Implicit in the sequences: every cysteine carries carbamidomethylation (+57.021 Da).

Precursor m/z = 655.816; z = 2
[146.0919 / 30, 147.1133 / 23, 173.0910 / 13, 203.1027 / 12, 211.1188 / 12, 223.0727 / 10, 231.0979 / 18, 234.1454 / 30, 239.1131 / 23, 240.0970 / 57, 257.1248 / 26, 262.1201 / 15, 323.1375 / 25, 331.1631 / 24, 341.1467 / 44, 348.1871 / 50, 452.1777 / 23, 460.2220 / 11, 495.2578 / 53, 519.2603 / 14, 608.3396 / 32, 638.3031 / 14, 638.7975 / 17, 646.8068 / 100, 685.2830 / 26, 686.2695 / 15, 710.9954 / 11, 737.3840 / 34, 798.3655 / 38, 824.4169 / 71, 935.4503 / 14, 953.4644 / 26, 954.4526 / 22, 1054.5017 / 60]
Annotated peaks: 147.11 = y1, 203.10 = internal-TE-CO, 231.10 = internal-TE, 234.15 = y2, 239.11 = b2-H2O, 240.10 = b2-NH3, 257.12 = b2, 262.12 = internal-FN, 331.16 = y3-NH3, 341.15 = b3-NH3, 348.19 = y3, 495.26 = y4, 608.34 = y5, 646.81 = precursor-H2O++, 685.28 = b6-H2O, 686.27 = b6-NH3, 737.38 = y6, 798.37 = b7-H2O, 824.42 = y7, 935.45 = y8-H2O, 953.46 = y8, 1054.50 = y9
Candidate: QQTESEIFNSK (confident, 99%)
Formula: C55H87N15O22 | Calculated mass: 1309.6150 Da | Intensity explained: 80% | Precursor neutral mass: 1309.617 Da | Order not fixed by the main ion series: none

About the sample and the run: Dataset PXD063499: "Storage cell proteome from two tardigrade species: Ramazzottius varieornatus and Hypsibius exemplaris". Species listed for the study: Ramazzottius varieornatus and Hypsibius exemplaris. Recorded for this sample: material: storage cells; treatment: starved 48 h. The proteins underwent trypsin digestion. Acquisition: HCD on Orbitrap Exploris 480.